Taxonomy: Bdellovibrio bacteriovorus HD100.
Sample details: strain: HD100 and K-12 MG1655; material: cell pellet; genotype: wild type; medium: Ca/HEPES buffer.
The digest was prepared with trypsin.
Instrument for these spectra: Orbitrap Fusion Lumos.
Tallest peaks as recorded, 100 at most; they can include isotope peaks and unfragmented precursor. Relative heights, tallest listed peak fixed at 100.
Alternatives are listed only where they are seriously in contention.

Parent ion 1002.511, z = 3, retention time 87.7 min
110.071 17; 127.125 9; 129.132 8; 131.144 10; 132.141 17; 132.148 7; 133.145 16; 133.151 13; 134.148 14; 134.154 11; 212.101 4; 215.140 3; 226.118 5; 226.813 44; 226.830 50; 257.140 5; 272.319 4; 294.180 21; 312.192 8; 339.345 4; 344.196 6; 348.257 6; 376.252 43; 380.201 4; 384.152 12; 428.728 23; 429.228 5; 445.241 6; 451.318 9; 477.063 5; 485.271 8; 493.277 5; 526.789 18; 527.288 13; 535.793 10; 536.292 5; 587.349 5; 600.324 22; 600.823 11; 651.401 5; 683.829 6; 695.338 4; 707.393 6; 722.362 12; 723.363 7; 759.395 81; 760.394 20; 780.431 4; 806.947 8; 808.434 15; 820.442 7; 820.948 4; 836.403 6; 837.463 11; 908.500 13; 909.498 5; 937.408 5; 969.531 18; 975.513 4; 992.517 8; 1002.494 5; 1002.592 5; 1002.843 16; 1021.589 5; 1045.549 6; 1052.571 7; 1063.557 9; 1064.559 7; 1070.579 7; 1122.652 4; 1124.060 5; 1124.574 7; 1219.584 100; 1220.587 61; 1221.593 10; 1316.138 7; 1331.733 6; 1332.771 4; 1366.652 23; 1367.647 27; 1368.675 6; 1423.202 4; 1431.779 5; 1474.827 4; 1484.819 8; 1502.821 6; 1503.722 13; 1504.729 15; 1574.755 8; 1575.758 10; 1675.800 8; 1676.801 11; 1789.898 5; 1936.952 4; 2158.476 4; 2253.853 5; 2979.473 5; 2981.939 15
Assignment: [TMTpro]-APNGDPITFLTAHFPSQANPTYWR [0.99]
PTMs: a TMTpro tag on the N-terminus
Formula: C133[13C]7H202N34[15N]2O38
Calculated mass: 3004.5156 Da
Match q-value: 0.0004
Organism: Bdellovibrio bacteriovorus
Neutral mass: 3004.511 Da
Assigned peaks: 722.362 -> y5 | 836.403 -> y6 | 1219.584 -> y10 | 1366.652 -> y11 | 683.829 -> y11²⁺ | 1503.722 -> y12 | 1574.755 -> y13 | 1675.800 -> y14 | 376.252 -> b1 | 587.349 -> b3 | 759.395 -> b5 | 969.531 -> b7 | 1070.579 -> b8 | 1431.779 -> b11 | 1502.821 -> b12 | 820.442 -> b13²⁺ | 1052.571 -> b8-H2O | 1484.819 -> b12-H2O | 348.257 -> a1 | 1474.827 -> a12 | 212.101 -> internal PN | 215.140 -> internal IT | 294.180 -> internal PIT-H2O | 312.192 -> internal PIT | 384.152 -> internal PNGD | 110.071 -> imm(H) | 127.125 -> reporter ion | 129.132 -> reporter ion | 131.144 -> reporter ion | 132.141 -> reporter ion | 132.148 -> reporter ion | 133.145 -> reporter ion | 133.151 -> reporter ion | 134.148 -> reporter ion | 134.154 -> reporter ion | 723.363 -> y5 13C | 760.394 -> b5 13C | 820.948 -> b13²⁺ 13C | 1220.587 -> y10 13C | 1221.593 -> y10 13C2 | 1367.647 -> y11 13C | 1504.729 -> y12 13C | 1575.758 -> y13 13C | 1676.801 -> y14 13C